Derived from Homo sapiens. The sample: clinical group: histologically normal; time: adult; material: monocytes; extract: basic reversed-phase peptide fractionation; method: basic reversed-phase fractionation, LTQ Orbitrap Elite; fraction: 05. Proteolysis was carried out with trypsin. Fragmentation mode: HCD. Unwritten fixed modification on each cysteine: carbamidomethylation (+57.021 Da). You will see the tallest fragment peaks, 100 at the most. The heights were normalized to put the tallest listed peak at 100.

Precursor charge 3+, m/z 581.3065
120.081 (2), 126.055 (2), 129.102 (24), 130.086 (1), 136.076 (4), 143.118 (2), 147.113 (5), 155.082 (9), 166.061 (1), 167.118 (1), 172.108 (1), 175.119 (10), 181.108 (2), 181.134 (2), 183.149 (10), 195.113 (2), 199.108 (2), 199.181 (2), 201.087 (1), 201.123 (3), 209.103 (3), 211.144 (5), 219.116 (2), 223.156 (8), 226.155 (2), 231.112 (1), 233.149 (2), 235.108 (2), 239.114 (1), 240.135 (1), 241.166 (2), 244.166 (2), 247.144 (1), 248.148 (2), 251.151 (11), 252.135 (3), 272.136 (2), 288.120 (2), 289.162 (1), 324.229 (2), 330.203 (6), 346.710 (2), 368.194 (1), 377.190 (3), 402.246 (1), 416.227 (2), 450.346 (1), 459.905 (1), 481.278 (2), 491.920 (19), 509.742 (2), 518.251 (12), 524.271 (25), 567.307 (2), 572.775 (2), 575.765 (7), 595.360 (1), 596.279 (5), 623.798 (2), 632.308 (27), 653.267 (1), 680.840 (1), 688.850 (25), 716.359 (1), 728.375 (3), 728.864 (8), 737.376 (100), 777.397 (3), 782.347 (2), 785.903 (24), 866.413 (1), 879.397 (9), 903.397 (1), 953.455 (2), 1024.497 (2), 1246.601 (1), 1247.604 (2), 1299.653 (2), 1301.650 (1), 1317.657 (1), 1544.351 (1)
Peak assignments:
136.076  imm(Y)
155.082  internal PG
167.118  internal PP-28
172.108  b1
175.119  y1
183.149  internal PL-28
195.113  internal PP
211.144  internal PL
241.166  a2
251.151  b2-18
252.135  b2-17
272.136  y2-17
289.162  y2
324.229  internal PLL
491.920  y13^3
509.742  y9-17^2
518.251  y9^2
524.271  y14^3
575.765  y10^2
595.360  internal PLLDR
596.279  y5
623.798  y11-17^2
632.308  y11^2
688.850  y12^2
728.375  y13-18^2
728.864  y13-17^2
737.376  y13^2
777.397  y14-17^2
782.347  y7
785.903  y14^2
879.397  y8
Peptide call: (+43.01)-KPPLLDRPGEGSYNR
Match probability: 0.99
Molecular formula: C75H120N24O24
Calculated mass: 1740.8907 Da
Precursor mass error: +4.0 ppm
Bonds covered: 11 of 14
Protein's organism: Homo sapiens
Order not shown by the fragments: G9-E10, G11-Y13